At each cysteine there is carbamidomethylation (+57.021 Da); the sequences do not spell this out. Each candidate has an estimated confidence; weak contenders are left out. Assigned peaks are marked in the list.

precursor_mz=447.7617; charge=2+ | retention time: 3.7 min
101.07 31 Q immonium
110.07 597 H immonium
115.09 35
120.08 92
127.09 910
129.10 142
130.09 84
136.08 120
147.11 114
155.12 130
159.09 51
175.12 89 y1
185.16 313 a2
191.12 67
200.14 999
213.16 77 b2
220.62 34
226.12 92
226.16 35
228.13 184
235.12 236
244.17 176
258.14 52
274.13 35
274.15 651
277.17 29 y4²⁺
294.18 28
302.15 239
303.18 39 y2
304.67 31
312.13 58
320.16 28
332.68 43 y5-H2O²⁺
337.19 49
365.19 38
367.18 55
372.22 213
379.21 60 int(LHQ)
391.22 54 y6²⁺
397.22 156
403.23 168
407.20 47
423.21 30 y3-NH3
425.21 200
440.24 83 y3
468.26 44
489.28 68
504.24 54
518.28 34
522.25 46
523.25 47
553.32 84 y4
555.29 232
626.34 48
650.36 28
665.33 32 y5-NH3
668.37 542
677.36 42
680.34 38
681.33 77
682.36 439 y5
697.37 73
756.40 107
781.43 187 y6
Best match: IVELHQR, probability 0.99
Mods: none; Molecular formula: C39H67N13O11; Precursor mass error: +0.6 ppm; Matched intensity: 24%; Cleavages seen: 6 of 6; Neutral mass: 893.509 Da

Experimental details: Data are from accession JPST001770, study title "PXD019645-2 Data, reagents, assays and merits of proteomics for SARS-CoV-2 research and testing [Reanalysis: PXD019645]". Digestion of the proteins employed trypsin. Measured on Orbitrap Fusion Lumos.